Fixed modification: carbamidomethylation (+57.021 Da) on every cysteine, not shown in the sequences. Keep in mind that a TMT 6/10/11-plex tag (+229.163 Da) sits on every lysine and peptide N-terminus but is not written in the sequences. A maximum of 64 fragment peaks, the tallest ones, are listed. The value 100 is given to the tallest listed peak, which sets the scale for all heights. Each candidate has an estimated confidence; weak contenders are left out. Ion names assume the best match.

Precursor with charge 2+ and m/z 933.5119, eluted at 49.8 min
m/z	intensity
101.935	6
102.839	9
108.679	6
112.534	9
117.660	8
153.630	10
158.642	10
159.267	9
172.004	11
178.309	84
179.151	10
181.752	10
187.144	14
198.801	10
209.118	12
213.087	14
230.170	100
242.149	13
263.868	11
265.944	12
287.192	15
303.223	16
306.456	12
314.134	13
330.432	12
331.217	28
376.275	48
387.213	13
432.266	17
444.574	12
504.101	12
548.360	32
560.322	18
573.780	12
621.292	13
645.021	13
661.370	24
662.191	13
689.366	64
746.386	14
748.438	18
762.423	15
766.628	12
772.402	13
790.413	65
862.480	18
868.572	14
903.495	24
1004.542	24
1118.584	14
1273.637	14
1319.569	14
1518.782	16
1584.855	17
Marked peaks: y1 +K 376.275, y3 +TA 548.360, y5 +AE 748.438, y6 +N 862.480, b1 +T 331.217, b2 +T 432.266, b3 +Q 560.322, b4 +E 689.366, b5 +T 790.413, b6 +I 903.495, b7 +T 1004.542, b8 +N 1118.584, y12-NH3 1518.782, b5-H2O 772.402, a1 303.223, a4 661.370, a5 762.423, cleaved tag 230.170
Top hit: TTQETITNAETAK
How sure: 0.99
Theoretical neutral mass: 1865.0148 Da
Error: -3.0 ppm
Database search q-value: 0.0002
Precursor neutral mass: 1865.009 Da
Specificity: one end was not made by the enzyme
Residues whose order the peaks leave open: A9-E10, T11-A12

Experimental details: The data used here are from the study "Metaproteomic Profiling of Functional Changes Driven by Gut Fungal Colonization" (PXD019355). The sample is from Mus musculus. Sample details: material: jejunal tissue. Protein digestion was performed with trypsin. Tandem mass spectra were obtained on Orbitrap Fusion Lumos by means of HCD fragmentation.